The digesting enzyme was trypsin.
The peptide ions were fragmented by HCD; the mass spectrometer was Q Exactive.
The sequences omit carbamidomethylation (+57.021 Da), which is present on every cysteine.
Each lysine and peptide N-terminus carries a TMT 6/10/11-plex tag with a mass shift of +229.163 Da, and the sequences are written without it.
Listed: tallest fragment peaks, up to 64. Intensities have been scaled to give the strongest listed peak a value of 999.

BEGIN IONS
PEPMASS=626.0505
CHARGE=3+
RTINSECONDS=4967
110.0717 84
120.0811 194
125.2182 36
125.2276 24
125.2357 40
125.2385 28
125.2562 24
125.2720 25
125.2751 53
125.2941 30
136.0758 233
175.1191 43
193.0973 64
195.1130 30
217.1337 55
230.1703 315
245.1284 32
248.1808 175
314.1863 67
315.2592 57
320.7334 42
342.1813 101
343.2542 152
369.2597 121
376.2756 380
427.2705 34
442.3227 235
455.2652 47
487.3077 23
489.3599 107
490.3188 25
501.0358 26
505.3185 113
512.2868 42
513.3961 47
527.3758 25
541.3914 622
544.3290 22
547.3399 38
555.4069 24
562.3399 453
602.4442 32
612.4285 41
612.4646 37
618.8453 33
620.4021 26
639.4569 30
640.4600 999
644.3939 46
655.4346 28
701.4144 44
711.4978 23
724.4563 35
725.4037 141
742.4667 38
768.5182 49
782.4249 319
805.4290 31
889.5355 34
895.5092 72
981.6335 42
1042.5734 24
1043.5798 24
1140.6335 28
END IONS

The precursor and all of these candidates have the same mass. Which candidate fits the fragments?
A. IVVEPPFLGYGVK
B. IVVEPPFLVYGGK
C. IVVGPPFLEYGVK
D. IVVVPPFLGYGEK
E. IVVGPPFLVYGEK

(D)

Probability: 99%
Assigned peaks: imm(F) 120.0811 | imm(Y) 136.0758 | internal PP 195.1130 | internal PF-CO 217.1337 | intact tag 230.1703 | internal PF 245.1284 | a1 315.2592 | internal PPF 342.1813 | b1 343.2542 | y1 376.2756 | b2 442.3227 | internal PPFL 455.2652 | y2-H2O 487.3077 | y2 505.3185 | internal PPFLG 512.2868 | a3 513.3961 | b3 541.3914 | y3-H2O 544.3290 | y3 562.3399 | a4 612.4646 | y9^2 618.8453 | b4 640.4600 | y4 725.4037 | y5 782.4249 | y6 895.5092 | b7 981.6335 | y7 1042.5734 | y7 iso1 1043.5798